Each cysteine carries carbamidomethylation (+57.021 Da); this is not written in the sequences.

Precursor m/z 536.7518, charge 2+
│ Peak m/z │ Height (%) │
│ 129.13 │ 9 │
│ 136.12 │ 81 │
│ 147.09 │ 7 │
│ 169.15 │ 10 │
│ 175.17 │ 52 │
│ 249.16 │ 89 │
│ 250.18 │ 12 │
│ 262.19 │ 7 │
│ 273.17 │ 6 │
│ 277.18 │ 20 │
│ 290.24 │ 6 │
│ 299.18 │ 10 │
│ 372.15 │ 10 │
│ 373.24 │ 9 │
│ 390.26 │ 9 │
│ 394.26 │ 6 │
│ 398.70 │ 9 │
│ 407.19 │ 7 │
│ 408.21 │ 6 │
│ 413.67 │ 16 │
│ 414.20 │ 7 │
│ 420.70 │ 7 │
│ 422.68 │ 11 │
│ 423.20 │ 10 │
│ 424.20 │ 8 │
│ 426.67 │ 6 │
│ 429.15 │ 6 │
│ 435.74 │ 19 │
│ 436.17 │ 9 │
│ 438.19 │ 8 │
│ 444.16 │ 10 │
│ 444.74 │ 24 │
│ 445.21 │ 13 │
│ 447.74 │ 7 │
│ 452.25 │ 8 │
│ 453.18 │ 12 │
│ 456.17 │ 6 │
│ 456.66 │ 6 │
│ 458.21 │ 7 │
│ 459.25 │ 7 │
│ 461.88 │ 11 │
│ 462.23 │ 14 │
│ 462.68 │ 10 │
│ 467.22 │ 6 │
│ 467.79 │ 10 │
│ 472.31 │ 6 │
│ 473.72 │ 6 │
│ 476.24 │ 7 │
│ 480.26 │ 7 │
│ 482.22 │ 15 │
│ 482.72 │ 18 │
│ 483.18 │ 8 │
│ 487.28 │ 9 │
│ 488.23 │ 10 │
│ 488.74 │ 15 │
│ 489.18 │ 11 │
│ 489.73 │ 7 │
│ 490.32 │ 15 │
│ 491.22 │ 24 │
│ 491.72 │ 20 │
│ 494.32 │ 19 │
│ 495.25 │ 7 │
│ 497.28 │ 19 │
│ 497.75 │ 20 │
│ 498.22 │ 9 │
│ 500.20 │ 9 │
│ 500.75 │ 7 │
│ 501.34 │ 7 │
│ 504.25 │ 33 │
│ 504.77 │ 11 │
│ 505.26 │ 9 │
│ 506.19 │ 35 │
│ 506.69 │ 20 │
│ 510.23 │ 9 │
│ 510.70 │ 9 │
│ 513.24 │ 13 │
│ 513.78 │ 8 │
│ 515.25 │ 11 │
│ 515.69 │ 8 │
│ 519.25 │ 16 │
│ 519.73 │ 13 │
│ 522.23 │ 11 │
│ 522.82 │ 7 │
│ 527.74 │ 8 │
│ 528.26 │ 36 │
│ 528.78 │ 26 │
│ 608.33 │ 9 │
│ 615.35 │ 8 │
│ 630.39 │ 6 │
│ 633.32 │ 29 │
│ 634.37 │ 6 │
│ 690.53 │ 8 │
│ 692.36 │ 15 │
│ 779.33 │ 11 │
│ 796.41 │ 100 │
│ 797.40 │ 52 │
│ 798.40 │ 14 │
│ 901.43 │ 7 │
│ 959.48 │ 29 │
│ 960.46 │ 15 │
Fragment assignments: 129.13 (y1-18) | 136.12 (immonium Y) | 147.09 (y1) | 249.16 (a2) | 262.19 (y2) | 277.18 (b2) | 390.26 (y3) | 398.70 (y6^2) | 480.26 (y7^2) | 487.28 (y4-17) | 504.25 (y4) | 527.74 (precursor-18^2) | 615.35 (y5-18) | 633.32 (y5) | 634.37 (y5 13C) | 779.33 (y6-17) | 796.41 (y6) | 797.40 (y6 13C) | 959.48 (y7) | 960.46 (y7 13C)
Match: LYYENQDK
Posterior probability: 99%
Modified residues: none
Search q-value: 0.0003
Protein: Uncharacterized protein (Nmar_0197, A9A1X2)
Protein's organism: Nitrosopumilus maritimus
Residues whose order the peaks leave open: none

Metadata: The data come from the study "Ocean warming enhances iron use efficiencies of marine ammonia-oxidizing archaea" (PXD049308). The sample is from Nitrosopumilus maritimus SCM1. The study asks how growth temperature and iron availability interact to shape iron requirements and iron use efficiency in the marine ammonia-oxidizing archaeon Nitrosopumilus maritimus SCM1. Cultures were grown at 23, 27 and 32 °C under low-iron (250 nM) and high-iron (1.25 µM) conditions, and whole-cell proteomes were compared. Sample conditions: strain: SCM1; material: whole cells; medium: trace metal clean medium with 1 mM ammonia. Digested with trypsin. Spectrometer: Orbitrap Fusion. Fragments were measured at unit resolution, so match them within 0.5 m/z.